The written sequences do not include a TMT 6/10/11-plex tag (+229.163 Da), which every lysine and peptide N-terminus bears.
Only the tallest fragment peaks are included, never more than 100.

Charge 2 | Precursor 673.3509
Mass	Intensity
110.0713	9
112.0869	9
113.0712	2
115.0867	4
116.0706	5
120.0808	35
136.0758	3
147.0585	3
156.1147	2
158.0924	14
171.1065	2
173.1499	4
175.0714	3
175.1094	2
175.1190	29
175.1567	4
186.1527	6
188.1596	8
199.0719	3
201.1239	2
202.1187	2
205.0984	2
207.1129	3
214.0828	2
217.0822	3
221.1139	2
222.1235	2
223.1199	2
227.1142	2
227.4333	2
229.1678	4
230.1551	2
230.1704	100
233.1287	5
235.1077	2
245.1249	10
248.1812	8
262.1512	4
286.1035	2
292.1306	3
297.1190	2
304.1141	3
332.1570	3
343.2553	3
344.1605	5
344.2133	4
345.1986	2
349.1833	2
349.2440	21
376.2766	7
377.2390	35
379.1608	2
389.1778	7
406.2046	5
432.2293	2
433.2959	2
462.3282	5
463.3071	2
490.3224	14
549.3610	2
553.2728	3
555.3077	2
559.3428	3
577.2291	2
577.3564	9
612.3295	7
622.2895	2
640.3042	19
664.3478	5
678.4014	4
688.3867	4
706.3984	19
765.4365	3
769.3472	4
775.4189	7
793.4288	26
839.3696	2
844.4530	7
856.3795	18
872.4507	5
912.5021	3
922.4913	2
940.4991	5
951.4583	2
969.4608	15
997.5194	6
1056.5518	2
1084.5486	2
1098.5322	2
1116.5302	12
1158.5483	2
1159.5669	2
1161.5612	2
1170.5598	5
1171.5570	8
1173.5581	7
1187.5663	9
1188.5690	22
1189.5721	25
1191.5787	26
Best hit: FISESFGSSR (very strong)
Chemical formula: C57[13C]4H93N14[15N]O19; Matched intensity: 65%; Bond coverage: 9 of 9; Protein match: Reelin (RELN, P78509); Peptide ends: one end was not made by the enzyme; Residues the ladder does not order: none
Marked peaks:
cleaved tag 230.1704
b1 377.2390
immonium F 120.0808
y1 175.1190
b5 793.4288
a1 349.2440
b4 706.3984
y6 640.3042
y8 856.3795
y9 969.4608
b2 490.3224
y1-NH3 158.0924
y2-NH3 245.1249
immonium R-NH3 112.0869
b3 577.3564
y4-NH3 389.1778
b5-H2O 775.4189
b7 997.5194
y4 406.2046
precursor-H2O++ 664.3478
a2 462.3282
b6 940.4991
a4 678.4014
b4-H2O 688.3867
y7 769.3472
y2 262.1512
y5 553.2728
SFG internal 292.1306
SF-CO internal 207.1129
SE internal 217.0822
a5 765.4365
a6 912.5021
SES internal 304.1141
y3-NH3 332.1570
SE-H2O internal 199.0719
b3-H2O 559.3428
SS internal 175.0714
y9-H2O 951.4583
SF internal 235.1077
SES-H2O internal 286.1035
b8 1084.5486
a8 1056.5518
b6-H2O 922.4913
y3 349.1833
a3 549.3610
SFGS internal 379.1608
IS internal 201.1239
FG internal 205.0984
y6-H2O 622.2895

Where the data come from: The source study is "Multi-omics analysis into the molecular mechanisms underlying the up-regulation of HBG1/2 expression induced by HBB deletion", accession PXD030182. Sample source (organism): Homo sapiens. The sample: strain: HUDEP2; material: cells; mixed conditions: wild type and HBB knockout. The enzyme used for digestion was trypsin. Instrument: LTQ Orbitrap (fragmentation by HCD).